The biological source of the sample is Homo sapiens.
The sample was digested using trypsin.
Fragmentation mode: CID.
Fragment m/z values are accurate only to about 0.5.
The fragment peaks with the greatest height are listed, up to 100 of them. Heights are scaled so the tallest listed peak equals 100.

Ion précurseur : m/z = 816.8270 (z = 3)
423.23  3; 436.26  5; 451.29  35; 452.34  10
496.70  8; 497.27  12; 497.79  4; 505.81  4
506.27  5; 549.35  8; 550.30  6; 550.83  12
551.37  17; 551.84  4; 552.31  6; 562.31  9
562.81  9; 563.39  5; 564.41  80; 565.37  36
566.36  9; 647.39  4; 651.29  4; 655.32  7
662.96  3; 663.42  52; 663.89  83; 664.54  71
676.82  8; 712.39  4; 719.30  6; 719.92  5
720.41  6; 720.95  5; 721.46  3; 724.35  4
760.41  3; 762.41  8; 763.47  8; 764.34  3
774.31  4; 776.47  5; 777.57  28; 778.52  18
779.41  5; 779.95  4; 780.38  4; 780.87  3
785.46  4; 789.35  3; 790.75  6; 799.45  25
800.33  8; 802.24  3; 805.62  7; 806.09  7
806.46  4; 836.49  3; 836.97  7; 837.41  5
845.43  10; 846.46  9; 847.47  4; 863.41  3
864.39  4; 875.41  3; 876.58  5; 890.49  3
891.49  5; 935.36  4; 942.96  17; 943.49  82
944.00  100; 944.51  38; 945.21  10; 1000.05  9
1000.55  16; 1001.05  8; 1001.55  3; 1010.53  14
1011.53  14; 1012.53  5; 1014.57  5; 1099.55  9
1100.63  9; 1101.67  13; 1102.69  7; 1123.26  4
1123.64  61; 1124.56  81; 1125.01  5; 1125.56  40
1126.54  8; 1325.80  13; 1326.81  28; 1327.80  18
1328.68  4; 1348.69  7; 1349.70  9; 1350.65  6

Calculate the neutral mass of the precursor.
That works out to 2447.459 Da: (m/z − 1.00728) × 3.

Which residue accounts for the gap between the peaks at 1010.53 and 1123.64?
Gap: 113.11 | Match: leucine or isoleucine (L/I) | Residue mass: 113.08

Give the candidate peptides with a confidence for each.
[+304.2071]-QTLESFIPQPLINVIK[+304.2071] (near certain, 99%)

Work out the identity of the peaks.
y1 (451.29) | y1 13C (452.34) | a2 (506.27) | y7(2+) (550.83) | b7(2+) (562.31) | y2 (564.41) | y2 13C (565.37) | b3 (647.39) | y3 (663.42) | y9(2+) (663.89) | y10(2+) (719.92) | b4 (776.47) | y4 (777.57) | b11(2+) (779.95) | b5-18 (845.43) | b5 (863.41) | y5 (890.49) | b14(2+) (943.49) | b6 (1010.53) | b7 (1123.64) | y9 (1325.80) | b9 (1348.69)